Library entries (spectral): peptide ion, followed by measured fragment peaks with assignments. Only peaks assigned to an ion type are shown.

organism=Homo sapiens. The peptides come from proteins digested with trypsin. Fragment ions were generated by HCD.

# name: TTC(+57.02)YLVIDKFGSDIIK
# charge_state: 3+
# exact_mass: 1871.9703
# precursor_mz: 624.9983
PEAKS
120.081(552) [immonium F]
129.102(1000) [y1-H2O]
130.086(889) [y1-NH3]
133.043(285) [immonium C(cam)]
136.076(518) [immonium Y]
147.113(367) [y1]
175.107(342) [a2]
185.092(81) [b2-H2O]
187.144(53) [y3²⁺]
203.103(172) [b2]
260.197(183) [y2]
373.282(59) [y3]
437.185(323) [internal C(+57.02)YL]
536.251(70) [internal C(+57.02)YLV]
632.361(165) [y6]
779.431(201) [y7]
907.527(101) [y8]
1022.550(158) [y9]
1135.639(149) [y10]
1234.704(77) [y11]
$$$$
Certainty: 99%

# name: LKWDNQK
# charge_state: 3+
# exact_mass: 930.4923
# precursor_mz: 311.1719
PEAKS
129.103(1000) [y1-H2O]
130.087(136) [y1-NH3]
147.113(139) [y1]
159.092(260) [immonium W]
195.113(45) [y3²⁺]
242.187(61) [b2]
243.109(59) [internal NQ]
257.162(112) [y2-H2O]
258.145(316) [y2-NH3]
275.172(78) [y2]
302.115(47) [internal WD]
315.182(35) [internal KW]
337.151(162) [y5-NH3²⁺]
372.188(82) [y3-NH3]
389.215(174) [y3]
401.199(246) [y6-NH3²⁺]
409.713(185) [y6²⁺]
416.158(48) [internal WDN]
428.266(39) [b3]
430.209(94) [internal KWD]
487.216(81) [y4-NH3]
504.243(237) [y4]
543.292(47) [b4]
672.316(36) [y5-H2O]
673.299(156) [y5-NH3]
690.322(424) [y5]
$$$$
Certainty: 99%

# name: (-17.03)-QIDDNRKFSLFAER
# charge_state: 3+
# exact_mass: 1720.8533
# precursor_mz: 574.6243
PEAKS
120.081(1000) [immonium F]
158.092(67) [y1-NH3]
173.129(134) [internal SL-CO]
175.119(445) [y1]
183.113(84) [internal SL-H2O]
197.128(662) [a2]
201.123(184) [internal SL]
225.123(131) [b2]
229.117(202) [internal ID]
304.161(62) [y2]
375.197(268) [y3]
399.247(115) [internal NRK]
491.741(139) [b8-H2O²⁺]
499.920(57) [y12³⁺]
500.747(104) [b8²⁺]
522.266(578) [y4]
568.623(58) [parent-H2O³⁺]
568.953(121) [parent-NH3³⁺]
634.348(230) [y10²⁺]
691.860(84) [y11²⁺]
704.369(100) [y6-H2O]
722.381(421) [y6]
725.319(69) [b6]
740.865(98) [y12-NH3²⁺]
749.372(260) [y12²⁺]
853.415(123) [b7]
869.450(114) [y7]
$$$$
Certainty: 99%